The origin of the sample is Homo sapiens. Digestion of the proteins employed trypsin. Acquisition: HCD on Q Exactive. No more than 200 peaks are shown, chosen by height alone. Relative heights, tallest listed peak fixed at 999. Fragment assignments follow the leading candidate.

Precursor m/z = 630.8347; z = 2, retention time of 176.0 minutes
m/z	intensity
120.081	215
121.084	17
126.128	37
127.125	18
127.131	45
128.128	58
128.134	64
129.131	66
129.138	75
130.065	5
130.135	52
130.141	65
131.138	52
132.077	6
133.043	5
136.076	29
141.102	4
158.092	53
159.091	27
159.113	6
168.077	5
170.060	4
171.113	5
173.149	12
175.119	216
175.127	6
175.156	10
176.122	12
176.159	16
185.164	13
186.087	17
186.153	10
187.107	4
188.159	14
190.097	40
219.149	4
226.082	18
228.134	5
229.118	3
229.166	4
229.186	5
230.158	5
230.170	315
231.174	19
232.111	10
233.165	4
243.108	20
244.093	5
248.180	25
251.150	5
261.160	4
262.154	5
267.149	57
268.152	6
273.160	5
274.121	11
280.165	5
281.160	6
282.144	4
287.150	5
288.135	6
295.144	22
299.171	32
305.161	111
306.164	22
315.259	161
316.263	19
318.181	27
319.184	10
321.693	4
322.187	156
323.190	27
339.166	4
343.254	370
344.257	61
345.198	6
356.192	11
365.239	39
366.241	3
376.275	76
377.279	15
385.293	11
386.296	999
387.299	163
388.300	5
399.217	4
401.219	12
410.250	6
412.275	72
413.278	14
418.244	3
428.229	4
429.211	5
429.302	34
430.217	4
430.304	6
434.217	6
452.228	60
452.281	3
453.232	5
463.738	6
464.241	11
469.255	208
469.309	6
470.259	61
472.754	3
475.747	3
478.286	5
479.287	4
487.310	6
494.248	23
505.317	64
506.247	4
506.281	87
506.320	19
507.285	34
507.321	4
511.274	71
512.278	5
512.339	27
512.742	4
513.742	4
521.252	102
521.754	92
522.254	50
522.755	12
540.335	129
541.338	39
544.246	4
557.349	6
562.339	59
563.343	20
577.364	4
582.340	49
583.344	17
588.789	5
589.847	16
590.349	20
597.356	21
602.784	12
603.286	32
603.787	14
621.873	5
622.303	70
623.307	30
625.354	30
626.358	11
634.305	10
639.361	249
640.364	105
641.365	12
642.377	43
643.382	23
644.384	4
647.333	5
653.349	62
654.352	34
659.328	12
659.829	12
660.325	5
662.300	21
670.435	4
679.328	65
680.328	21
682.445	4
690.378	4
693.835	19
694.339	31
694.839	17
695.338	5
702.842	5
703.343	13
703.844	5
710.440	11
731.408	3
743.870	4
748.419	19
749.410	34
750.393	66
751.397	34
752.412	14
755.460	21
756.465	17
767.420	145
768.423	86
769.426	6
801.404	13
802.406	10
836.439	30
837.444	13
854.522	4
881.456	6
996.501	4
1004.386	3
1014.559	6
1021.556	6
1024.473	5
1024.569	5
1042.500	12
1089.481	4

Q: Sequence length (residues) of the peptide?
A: Length: 8 residues.

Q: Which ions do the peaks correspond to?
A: [(175.119, "y1 +R"), (322.187, "y2 +F"), (469.255, "y3 +F"), (582.340, "y4 +L"), (639.361, "y5 +G"), (767.420, "y6 +Q"), (343.254, "b1 +[TMT6plex]-L"), (494.248, "b2 +C[Trioxidation]"), (622.303, "b3 +Q"), (679.328, "b4 +G"), (158.092, "y1-NH3"), (305.161, "y2-NH3"), (452.228, "y3-NH3"), (750.393, "y6-NH3"), (662.300, "b4-NH3"), (315.259, "a1"), (171.113, "internal GL"), (186.087, "internal QG"), (233.165, "internal LF-CO"), (261.160, "internal LF"), (267.149, "internal FF-CO"), (295.144, "internal FF"), (299.171, "internal QGL"), (318.181, "internal GLF"), (120.081, "immonium F"), (230.170, "cleaved tag"), (126.128, "tag reporter"), (127.125, "tag reporter"), (127.131, "tag reporter"), (128.128, "tag reporter"), (128.134, "tag reporter"), (129.131, "tag reporter"), (129.138, "tag reporter"), (130.135, "tag reporter"), (130.141, "tag reporter"), (131.138, "tag reporter"), (121.084, "immonium F+i"), (176.122, "y1+i"), (231.174, "cleaved tag+i"), (268.152, "internal FF-CO+i"), (306.164, "y2-NH3+i"), (316.263, "a1+i"), (319.184, "internal GLF+i"), (323.190, "y2+i"), (344.257, "b1+i"), (453.232, "y3-NH3+i"), (470.259, "y3+i"), (583.344, "y4+i"), (623.307, "b3+i"), (640.364, "y5+i"), (641.365, "y5+2i"), (680.328, "b4+i"), (751.397, "y6-NH3+i"), (768.423, "y6+i"), (769.426, "y6+2i")]

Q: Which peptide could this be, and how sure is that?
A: [TMT6plex]-LC[Trioxidation]QGLFFR
Assignment confidence: 90%
Alternatives: nothing close